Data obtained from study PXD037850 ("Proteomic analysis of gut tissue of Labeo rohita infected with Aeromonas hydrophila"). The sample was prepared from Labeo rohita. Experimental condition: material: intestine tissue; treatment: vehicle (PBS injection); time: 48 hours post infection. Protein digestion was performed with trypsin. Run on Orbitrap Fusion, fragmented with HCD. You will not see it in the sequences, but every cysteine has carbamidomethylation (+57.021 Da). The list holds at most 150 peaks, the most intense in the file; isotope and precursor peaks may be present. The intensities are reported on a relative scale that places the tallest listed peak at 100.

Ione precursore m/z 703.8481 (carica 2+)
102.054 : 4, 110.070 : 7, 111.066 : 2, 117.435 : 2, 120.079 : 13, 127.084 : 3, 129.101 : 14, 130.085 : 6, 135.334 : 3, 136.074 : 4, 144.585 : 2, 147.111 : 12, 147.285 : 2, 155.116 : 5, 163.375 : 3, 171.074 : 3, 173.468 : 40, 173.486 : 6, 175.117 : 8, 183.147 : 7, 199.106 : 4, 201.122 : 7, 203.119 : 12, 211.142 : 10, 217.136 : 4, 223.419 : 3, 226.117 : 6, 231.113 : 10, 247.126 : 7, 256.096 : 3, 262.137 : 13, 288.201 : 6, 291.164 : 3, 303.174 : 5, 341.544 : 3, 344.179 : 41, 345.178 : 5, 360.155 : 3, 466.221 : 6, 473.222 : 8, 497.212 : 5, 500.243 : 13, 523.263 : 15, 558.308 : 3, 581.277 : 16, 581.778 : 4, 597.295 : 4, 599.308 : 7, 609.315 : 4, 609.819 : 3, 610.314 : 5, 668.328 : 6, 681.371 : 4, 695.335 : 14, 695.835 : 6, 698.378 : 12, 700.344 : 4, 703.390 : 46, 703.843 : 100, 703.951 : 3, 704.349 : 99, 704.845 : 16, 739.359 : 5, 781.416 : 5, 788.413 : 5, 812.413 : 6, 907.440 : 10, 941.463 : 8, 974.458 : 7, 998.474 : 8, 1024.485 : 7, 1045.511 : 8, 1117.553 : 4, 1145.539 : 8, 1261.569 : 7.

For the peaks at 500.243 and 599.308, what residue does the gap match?
Gap 99.065: valine (V), residue mass 99.068.

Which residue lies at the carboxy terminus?
That is lysine (K).

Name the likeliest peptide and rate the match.
RLDDVVNEGFDK
Estimated probability: 99%
Competing matches: nothing close

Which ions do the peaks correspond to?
{"102.05": "E immonium", "120.08": "F immonium", "129.10": "y1-H2O", "130.09": "y1-NH3", "147.11": "y1", "262.14": "y2", "466.22": "y4", "500.24": "b4", "599.31": "b5", "695.34": "p-NH3²⁺", "695.84": "p-NH3²⁺+i", "698.38": "b6", "703.84": "p²⁺", "704.35": "p²⁺+i", "704.85": "p²⁺+2i", "812.41": "b7", "907.44": "y8", "941.46": "b8", "998.47": "b9", "1117.55": "a10", "1145.54": "b10"}

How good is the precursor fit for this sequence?
Using the theoretical m/z of 703.8492, one obtains an error of -1.5 ppm.

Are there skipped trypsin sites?
Total missed: 1 (after R1).

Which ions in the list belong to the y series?
y1, y2, y4 and y8.